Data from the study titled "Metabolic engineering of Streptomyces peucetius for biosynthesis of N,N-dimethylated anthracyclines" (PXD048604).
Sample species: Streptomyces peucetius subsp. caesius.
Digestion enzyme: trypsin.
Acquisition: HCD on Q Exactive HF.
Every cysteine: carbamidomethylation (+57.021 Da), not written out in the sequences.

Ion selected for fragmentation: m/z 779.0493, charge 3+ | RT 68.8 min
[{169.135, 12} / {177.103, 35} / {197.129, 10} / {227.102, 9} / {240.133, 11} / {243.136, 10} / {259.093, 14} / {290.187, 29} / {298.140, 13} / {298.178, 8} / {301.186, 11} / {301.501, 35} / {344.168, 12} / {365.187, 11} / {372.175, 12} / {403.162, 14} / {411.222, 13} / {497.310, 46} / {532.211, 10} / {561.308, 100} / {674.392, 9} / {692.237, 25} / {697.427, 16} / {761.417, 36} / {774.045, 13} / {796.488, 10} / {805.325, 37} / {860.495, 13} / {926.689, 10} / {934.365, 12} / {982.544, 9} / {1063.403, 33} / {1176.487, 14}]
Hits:
1) M(ox)SDPNMIEEIIDAVSIPVM(ox)AK | low
2) MSDPNM(ox)IEEIIDAVSIPVM(ox)AK | low
The doubt is over which residue is modified.
Protein: Pyridoxal 5'-phosphate synthase subunit PdxS (pdxS, A0ABY6I5F9)
Position in protein: 69-89
Measured neutral mass: 2334.126 Da
Ions assigned under the best match:
169.14 → int. PV-CO
197.13 → int. PV
243.14 → int. IE
259.09 → int. EE
298.18 → int. SIP
301.19 → y(3)-CH4SO
365.19 → y(3)
372.18 → int. IEE
497.31 → y(5)-CH4SO
561.31 → y(5)
674.39 → y(6)
692.24 → b(6)
697.43 → y(7)-CH4SO
761.42 → y(7)
796.49 → y(8)-CH4SO
805.33 → b(7)
860.50 → y(8)
934.37 → b(8)
1063.40 → b(9)
1176.49 → b(10)